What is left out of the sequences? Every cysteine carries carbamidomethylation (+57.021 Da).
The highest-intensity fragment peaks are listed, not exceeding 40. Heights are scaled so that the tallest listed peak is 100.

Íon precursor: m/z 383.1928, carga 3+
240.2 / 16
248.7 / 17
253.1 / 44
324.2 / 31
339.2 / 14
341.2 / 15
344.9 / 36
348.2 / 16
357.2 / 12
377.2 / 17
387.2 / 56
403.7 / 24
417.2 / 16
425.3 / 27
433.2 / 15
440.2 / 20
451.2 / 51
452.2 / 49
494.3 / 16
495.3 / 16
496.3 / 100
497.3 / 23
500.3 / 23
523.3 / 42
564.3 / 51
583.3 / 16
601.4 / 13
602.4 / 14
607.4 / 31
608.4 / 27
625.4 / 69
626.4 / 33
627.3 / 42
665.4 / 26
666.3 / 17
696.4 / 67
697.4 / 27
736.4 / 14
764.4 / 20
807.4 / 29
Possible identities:
* DHAQAEARHL 99%
PTMs: none
Molecular formula: C47H74N18O16
Calculated monoisotopic mass: 1146.5530 Da
Precursor error: +3.1 ppm
Intensity explained: 51%
Source protein: Reticulocalbin-1 (RCN1, Q15293)
Residues: 279-288
Taxon: Homo sapiens
Precursor neutral mass: 1146.557 Da
Marked peaks:
248.7: y_4^2+
253.1: b_2
324.2: b_3
344.9: y_9^3+
377.2: prec-H2O^3+
403.7: y_7-H2O^2+
425.3: y_3
440.2: b_8^2+
496.3: y_4
497.3: y_4 M+1
523.3: b_5
625.4: y_5
626.4: y_5 M+1
696.4: y_6
697.4: y_6 M+1
807.4: y_7-NH3

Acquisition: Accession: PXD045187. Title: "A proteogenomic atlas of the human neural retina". The biological source of the sample is Homo sapiens. Proteogenomic atlas of the healthy human neural retina, combining long-read RNA sequencing, whole-genome sequencing and shotgun proteomics to find novel transcript and protein isoforms. Neural retina from three donors without visual impairment was digested with several proteases to maximise coverage and searched against a custom database of predicted novel open reading frames. Sample conditions: material: neural retina; clinical group: healthy (no visual impairment). For digestion, chymotrypsin was used. Instrument = timsTOF Pro 2. Low-resolution MS/MS; allow 0.5 m/z on fragment masses.